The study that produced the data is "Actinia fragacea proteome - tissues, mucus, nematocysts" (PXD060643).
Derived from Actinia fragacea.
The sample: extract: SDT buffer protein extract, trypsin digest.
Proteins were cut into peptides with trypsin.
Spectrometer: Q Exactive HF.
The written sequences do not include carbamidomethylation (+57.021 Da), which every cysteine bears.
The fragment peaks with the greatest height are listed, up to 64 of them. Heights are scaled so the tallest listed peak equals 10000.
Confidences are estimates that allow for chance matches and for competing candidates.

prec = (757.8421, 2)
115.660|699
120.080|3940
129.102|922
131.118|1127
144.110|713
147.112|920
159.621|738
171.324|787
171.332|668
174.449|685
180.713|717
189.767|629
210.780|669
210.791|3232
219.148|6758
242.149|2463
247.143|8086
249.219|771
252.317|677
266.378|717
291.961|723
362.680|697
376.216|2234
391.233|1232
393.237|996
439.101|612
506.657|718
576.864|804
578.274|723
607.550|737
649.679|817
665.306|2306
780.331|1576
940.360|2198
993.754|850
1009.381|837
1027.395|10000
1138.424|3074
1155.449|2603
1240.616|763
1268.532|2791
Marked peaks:
147.112: y1
376.216: y4
578.274: y6
665.306: y7
780.331: y8
940.360: y9
1027.395: y10
1155.449: y11
1268.532: y12
247.143: b2
129.102: y1-H2O
1009.381: y10-H2O
1138.424: y11-NH3
219.148: a2
242.149: int. IQ
120.080: imm. F
Putative IDs:
1. FVIQSCDSSDTGAK (99%)
Calculated monoisotopic mass: 1513.6719 Da | Matched intensity: 70% | Cleavages seen: 9 of 13 | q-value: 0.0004